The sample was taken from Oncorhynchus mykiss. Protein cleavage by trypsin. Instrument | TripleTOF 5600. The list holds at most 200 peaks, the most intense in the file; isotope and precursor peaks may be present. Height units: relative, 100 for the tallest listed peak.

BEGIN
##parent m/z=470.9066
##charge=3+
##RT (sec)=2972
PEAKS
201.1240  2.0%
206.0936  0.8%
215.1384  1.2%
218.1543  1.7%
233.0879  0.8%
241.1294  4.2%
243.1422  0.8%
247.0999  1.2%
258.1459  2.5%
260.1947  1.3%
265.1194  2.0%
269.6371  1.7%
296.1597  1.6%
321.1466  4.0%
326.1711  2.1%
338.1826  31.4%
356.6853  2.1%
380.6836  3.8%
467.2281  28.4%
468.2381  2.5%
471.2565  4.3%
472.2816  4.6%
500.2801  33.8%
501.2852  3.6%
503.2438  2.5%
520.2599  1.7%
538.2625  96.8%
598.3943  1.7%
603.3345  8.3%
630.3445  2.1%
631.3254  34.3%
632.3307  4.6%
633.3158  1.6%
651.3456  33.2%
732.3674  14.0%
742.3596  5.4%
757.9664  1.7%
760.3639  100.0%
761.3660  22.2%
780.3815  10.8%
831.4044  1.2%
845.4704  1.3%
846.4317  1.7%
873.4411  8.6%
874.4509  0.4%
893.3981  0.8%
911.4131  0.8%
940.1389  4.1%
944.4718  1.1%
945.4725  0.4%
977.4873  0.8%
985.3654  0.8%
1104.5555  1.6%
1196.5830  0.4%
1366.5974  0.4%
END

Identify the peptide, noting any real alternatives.
TRLEMEIAEYR
Estimated confidence: 99%

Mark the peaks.
ion	m/z
y2	338.1826
y3	467.2281
y4	538.2625
y4(2+)	269.6371
y5	651.3456
y5(2+)	326.1711
y6	780.3815
y7	911.4131
b4	500.2801
b5	631.3254
b6	760.3639
b6(2+)	380.6836
b7	873.4411
b8	944.4718
y4-H2O	520.2599
b2-NH3	241.1294
b6-H2O	742.3596
a6	732.3674
b4 M+1	501.2852
b5 M+1	632.3307
b6 M+1	761.3660
b7 M+1	874.4509
b8 M+1	945.4725

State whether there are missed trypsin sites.
1 (after R2).

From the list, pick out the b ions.
b4, b5, b6, b7 and b8.

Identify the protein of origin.
Keratin, type I cytoskeletal 13 (krt13, Q8JFQ6), residues 408 to 418; the same sequence is also encoded elsewhere (other genes: 26).

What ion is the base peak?
The signal at m/z 760.3639 is annotated b6: the first 6 residues (TRLEME), charge 1+.